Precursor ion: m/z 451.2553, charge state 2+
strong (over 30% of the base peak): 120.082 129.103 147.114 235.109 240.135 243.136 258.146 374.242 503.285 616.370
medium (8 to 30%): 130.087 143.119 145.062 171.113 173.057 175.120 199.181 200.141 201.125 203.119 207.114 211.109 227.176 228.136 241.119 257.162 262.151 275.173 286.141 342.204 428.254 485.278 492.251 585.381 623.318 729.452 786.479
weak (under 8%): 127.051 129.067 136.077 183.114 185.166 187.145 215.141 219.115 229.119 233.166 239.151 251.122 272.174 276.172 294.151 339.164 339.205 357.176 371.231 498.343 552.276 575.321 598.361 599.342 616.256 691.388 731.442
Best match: GDLIEVQK, probability 0.55 / GDLIEQVK, probability 0.20
Two adjacent residues could be the other way round.
Measured neutral mass: 900.496 Da
Fragment annotation (first sequence): 147.114 y1; 275.173 y2; 374.242 y3; 503.285 y4; 616.370 y5; 729.452 y6; 173.057 b2; 286.141 b3; 129.103 y1-H2O; 130.087 y1-NH3; 257.162 y2-H2O; 485.278 y4-H2O; 598.361 y5-H2O; 599.342 y5-NH3; 145.062 a2; 258.146 a3; 199.181 LI-CO internal; 200.141 VQ-CO internal; 201.125 DL-CO internal; 215.141 IE-CO internal; 227.176 LI internal; 228.136 VQ internal; 229.119 DL internal; 243.136 IE internal; 342.204 DLI internal; 357.176 EVQ internal

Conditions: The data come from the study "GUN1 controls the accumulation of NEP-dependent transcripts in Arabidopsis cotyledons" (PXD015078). Sample origin: Arabidopsis thaliana. The sample: strain: Col-0; genotype: wild type; material: seedlings (cotyledons); treatment: lincomycin; time: 6 days after sowing; extract: soluble protein fraction. The sample was digested using trypsin. The instrument was Q Exactive.